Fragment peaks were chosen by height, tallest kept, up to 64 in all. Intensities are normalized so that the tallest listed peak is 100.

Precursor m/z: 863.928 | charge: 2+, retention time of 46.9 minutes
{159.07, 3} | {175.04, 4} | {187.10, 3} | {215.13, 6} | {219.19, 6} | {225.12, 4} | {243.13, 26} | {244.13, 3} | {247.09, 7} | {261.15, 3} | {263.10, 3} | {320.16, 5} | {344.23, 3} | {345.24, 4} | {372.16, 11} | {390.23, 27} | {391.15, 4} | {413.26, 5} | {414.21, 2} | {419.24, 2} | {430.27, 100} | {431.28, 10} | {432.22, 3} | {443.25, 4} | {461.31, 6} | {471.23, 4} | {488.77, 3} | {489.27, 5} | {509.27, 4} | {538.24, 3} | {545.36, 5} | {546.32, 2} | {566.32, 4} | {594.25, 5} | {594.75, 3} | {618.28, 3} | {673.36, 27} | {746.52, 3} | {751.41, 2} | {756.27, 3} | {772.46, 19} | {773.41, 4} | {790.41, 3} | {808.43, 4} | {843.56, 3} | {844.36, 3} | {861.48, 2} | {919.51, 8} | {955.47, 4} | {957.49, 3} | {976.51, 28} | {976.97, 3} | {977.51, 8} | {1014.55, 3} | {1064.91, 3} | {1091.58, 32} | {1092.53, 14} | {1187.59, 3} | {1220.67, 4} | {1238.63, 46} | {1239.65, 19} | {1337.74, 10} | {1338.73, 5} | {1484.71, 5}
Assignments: 175.04 (y1 +R); 430.27 (y4 +PGT); 545.36 (y5 +D); 673.36 (y7 +GA); 772.46 (y8 +V); 919.51 (y9 +F); 976.51 (y10 +G); 488.77 (y10++); 1091.58 (y11 +D); 1238.63 (y12 +F); 1337.74 (y13 +V); 1484.71 (y14 +F); 243.13 (b2 +EL); 390.23 (b3 +F); 489.27 (b4 +V); 751.41 (b6 +FD); 808.43 (b7 +G); 955.47 (b8 +F); 413.26 (y4-NH3); 1220.67 (y12-H2O); 225.12 (b2-H2O); 372.16 (b3-H2O); 471.23 (b4-H2O); 618.28 (b5-H2O); 790.41 (b7-H2O); 215.13 (a2); 461.31 (a4); 391.15 (b3 isotope); 431.28 (y4 isotope); 773.41 (y8 isotope); 1092.53 (y11 isotope); 1239.65 (y12 isotope); 1338.73 (y13 isotope)
Likeliest peptide: ELFVFDGFVGADPGTR
Confidence: confident, 99%
Could also be: none
Molecular formula: C80H115N19O24
Monoisotopic mass: 1725.8362 Da
Explained intensity: 81%
Species: Nitrosopumilus maritimus
Precursor neutral mass: 1725.841 Da
Order taken from the database: E1-L2, G10-A11, P13-T15

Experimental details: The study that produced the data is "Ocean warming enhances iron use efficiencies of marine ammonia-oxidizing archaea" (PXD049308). This sample is of Nitrosopumilus maritimus SCM1 origin. The proteins underwent trypsin digestion. These spectra were measured on Orbitrap Fusion. Fragment m/z values are accurate only to about 0.5.